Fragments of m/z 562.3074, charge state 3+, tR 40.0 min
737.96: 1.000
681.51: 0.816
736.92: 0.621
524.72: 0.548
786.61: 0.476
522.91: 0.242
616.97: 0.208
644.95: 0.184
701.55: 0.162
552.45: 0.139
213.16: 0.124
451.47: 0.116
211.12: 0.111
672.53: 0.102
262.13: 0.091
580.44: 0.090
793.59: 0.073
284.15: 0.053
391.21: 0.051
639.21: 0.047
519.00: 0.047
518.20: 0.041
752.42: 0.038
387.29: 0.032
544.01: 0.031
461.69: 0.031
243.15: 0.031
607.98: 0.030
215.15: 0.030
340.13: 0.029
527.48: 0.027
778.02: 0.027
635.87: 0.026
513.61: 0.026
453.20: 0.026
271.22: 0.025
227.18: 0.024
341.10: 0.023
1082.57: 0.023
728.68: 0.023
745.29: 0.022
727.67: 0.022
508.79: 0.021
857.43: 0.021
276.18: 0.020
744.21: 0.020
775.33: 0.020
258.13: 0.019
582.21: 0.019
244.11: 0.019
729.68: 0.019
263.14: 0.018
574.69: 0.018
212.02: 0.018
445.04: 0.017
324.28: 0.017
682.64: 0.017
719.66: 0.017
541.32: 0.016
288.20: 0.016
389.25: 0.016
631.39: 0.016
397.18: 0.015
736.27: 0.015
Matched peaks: 387.29 [y3 +VIR]; 518.20 [y4 +M]; 745.29 [y6 +NI]; 451.47 [y7 2+ +R]; 508.79 [y8 2+ +D]; 552.45 [y9 2+ +S]; 616.97 [y10 2+ +E]; 681.51 [y11 2+ +E]; 737.96 [y12 2+ +I]; 786.61 [y13 2+ +P]; 524.72 [y13 3+]; 211.12 [b2 +LP]; 453.20 [b4 +IE]; 271.22 [y2-NH3]; 672.53 [y11-H2O 2+]
Proposed peptide: LPIEESDRNIMVIR (99%)
Mods: none | Formula: C72H125N21O23S | Theoretical neutral mass: 1683.8978 Da | Precursor mass error: +1.5 ppm | Bonds covered: 10 of 13 | Species: Bacillus subtilis | Measured neutral mass: 1683.900 Da

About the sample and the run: The sample analysed here came from Bacillus subtilis subsp. subtilis NCIB 3610 = ATCC 6051 = DSM 10. Recorded for this sample: strain: NCIB 3610; material: pellicle biofilm cells; time: 32 h. Digestion protease: trypsin. Precursor fragmentation: HCD. Fragments were measured at unit resolution, so match them within 0.5 m/z.